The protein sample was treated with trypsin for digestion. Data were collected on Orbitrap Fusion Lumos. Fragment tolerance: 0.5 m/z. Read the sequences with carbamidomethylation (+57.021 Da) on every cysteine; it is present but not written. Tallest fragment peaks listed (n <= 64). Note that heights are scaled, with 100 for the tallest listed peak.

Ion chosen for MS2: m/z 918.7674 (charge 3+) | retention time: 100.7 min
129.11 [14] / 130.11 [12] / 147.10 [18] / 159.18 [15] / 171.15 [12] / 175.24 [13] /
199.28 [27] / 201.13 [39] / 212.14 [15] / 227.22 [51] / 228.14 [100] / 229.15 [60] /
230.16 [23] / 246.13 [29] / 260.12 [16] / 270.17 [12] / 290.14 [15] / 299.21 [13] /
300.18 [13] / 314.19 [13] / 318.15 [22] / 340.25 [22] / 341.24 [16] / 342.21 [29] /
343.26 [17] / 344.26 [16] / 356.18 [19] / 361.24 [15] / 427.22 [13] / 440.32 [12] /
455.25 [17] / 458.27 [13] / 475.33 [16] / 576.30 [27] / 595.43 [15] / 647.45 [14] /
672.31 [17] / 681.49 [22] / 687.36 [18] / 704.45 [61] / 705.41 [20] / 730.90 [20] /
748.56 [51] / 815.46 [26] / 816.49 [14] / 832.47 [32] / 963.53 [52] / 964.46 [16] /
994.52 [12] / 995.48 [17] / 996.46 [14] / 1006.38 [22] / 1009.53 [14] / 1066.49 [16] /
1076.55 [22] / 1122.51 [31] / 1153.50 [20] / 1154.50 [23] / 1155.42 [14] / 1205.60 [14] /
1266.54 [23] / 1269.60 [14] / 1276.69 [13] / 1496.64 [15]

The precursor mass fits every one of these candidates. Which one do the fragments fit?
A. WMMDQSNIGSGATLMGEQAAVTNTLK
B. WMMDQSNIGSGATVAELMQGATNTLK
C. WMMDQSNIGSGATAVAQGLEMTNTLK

B (WMMDQSNIGSGATVAELMQGATNTLK). Compare the matched b and y ions: 9 for A, 16 for B and 10 for C.

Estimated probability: 0.99
Fragment annotation: 147.10 y1, 260.12 y2, 361.24 y3, 475.33 y4, 576.30 y5, 647.45 y6, 704.45 y7, 832.47 y8, 963.53 y9, 1076.55 y10, 1205.60 y11, 1276.69 y12, 1153.50 y23²⁺, 318.15 b2, 1006.38 b8, 129.11 y1-H2O, 458.27 y4-NH3, 687.36 y7-NH3, 815.46 y8-NH3, 300.18 b2-H2O, 681.49 b13-H2O²⁺, 290.14 a2, 1122.51 a10, 159.18 immonium W, 705.41 y7 13C, 816.49 y8-NH3 13C, 964.46 y9 13C